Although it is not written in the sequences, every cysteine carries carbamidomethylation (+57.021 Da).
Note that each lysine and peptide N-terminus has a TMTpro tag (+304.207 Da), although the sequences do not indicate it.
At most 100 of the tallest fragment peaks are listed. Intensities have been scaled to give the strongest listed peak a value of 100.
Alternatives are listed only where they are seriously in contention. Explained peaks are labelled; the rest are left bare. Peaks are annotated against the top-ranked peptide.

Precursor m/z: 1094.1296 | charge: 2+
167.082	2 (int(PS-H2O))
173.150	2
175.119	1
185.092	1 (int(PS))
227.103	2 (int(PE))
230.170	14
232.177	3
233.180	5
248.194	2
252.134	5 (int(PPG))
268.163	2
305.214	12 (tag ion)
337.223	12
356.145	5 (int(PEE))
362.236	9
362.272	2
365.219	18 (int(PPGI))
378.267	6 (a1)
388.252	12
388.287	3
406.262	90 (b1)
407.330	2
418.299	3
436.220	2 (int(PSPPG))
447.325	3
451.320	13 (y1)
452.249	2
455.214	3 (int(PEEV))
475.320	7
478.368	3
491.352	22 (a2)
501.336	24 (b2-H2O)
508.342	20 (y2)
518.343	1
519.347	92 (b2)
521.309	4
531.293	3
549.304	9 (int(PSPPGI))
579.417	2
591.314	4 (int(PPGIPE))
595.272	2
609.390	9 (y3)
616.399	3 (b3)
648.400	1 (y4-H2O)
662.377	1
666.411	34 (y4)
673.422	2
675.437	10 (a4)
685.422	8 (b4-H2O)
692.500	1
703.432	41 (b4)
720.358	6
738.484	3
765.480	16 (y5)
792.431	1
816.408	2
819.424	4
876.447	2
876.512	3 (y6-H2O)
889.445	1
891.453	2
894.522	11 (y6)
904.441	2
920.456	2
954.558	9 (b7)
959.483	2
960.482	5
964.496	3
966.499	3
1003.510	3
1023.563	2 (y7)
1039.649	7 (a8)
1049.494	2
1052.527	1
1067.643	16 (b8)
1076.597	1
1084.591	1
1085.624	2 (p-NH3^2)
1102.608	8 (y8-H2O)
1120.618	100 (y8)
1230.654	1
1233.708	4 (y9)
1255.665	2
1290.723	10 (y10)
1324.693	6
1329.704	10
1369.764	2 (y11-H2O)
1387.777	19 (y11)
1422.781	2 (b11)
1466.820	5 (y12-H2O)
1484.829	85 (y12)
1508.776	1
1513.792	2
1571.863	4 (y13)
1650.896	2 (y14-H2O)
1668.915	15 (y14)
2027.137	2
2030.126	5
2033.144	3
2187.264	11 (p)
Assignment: TIPSPPGIPEEVGTGK
Confidence: very high
Chemical formula: C86[13C]14H165N19[15N]4O30; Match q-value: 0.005; Taxon: Homo sapiens; Termini: one end was not made by the enzyme

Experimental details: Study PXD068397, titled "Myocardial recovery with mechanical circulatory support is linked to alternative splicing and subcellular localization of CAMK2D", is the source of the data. The analysed material came from Homo sapiens. The digest was prepared with trypsin. The mass spectrometer used for acquisition was Q Exactive HF-X. Fragments with a clear isotope pattern were recalculated as singly charged ions.